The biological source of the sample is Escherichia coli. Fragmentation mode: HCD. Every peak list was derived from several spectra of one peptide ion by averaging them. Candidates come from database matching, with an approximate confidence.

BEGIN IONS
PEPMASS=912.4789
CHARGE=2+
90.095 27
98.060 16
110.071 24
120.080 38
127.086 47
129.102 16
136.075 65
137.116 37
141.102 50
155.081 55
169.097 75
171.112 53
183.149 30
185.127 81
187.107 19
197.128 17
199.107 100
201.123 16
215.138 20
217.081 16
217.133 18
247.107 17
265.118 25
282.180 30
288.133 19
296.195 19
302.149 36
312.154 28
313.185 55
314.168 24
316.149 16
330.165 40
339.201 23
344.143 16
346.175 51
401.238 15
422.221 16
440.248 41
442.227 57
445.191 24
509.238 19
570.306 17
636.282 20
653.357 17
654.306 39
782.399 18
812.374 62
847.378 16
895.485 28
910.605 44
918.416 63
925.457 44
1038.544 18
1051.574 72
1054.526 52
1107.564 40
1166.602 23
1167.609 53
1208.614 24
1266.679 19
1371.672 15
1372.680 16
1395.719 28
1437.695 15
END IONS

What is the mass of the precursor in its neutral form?
The neutral mass is 1822.943 Da, from (m/z − 1.00728) × 2.

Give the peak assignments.
y1+	185.127
y2+	314.168
y6+	847.378
y7+	918.416
y8+	1054.526
y9+	1167.609
y10+	1266.679
y11+	1395.719
b2+	215.138
b3+	330.165
b2-H2O+	197.128
b3-H2O+	312.154
int. TDV	316.149
int. DVE	344.143
int. TDVE	445.191
imm(F)	120.080

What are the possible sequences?
ITDVEVLK(+8.01)AQFEEER(+10.01)
Chance of being right: 99%

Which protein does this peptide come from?
Elongation factor Ts (tsf, P0A6P1), residues 105 to 119.

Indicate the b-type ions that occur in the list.
b2 and b3.

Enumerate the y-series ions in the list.
y1, y2, y6, y7, y8, y9, y10 and y11.

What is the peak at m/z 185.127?
m/z 185.127 is labelled y1+, which refers to the last residue (R), charge 1+.